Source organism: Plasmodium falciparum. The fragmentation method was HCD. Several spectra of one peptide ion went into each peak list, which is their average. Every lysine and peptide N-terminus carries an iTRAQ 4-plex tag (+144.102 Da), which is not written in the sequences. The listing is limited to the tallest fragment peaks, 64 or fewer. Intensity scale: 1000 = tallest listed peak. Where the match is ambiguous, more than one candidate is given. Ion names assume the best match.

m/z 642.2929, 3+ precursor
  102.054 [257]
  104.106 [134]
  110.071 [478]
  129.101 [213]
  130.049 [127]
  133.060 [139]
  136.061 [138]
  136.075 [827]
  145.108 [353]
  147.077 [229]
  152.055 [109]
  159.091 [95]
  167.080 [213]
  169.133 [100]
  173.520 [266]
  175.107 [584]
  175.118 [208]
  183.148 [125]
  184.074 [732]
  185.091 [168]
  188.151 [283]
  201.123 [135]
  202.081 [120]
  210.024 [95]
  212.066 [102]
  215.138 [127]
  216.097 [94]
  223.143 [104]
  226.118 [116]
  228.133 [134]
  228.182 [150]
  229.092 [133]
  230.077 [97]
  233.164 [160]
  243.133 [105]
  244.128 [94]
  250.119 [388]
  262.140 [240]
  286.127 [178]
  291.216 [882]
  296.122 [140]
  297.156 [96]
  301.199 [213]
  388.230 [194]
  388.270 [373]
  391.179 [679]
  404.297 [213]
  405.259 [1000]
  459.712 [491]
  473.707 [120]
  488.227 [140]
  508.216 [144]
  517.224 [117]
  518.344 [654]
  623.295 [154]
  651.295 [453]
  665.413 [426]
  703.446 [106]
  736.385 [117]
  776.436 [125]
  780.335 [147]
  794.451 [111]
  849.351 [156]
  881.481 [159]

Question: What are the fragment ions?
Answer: 291.216 y1 | 405.259 y2 | 518.344 y3 | 665.413 y4 | 794.451 y5 | 881.481 y6 | 391.179 b2 | 488.227 b3 | 651.295 b4 | 780.335 b5 | 388.230 y2-NH3 | 776.436 y5-H2O | 849.351 b6-H3PO4 | 623.295 a4 | 102.054 Imm-E | 136.075 Imm-Y | 145.108 whole tag

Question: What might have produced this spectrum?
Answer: MDPYES[Phospho]PSEFLNK
Chance of being right: 0.99

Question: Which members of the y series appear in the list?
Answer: y1, y2, y3, y4, y5 and y6.

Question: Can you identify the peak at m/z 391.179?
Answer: What appears at m/z 391.179 is b2, namely the first 2 residues (MD), charge 1+.